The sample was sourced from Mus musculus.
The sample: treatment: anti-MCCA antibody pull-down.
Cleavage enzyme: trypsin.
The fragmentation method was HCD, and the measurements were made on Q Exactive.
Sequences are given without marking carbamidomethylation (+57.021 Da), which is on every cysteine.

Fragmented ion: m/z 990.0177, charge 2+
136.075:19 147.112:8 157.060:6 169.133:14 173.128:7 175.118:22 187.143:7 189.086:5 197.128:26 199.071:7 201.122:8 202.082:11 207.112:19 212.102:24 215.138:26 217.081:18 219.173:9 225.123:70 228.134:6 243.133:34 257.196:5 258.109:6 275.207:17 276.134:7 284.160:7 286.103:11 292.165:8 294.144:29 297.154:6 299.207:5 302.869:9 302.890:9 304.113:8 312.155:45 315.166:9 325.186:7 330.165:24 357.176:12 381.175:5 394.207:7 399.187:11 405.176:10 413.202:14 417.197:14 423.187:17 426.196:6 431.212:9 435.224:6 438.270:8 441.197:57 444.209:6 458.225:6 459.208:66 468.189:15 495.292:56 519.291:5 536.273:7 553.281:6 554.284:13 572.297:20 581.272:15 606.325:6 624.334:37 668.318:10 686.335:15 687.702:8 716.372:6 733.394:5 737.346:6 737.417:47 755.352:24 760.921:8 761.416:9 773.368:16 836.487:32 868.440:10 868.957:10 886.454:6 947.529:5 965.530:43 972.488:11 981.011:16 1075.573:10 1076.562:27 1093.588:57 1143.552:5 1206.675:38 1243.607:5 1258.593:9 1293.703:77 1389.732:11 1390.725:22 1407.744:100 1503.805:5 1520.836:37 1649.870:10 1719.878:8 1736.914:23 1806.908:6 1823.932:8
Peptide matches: no confident match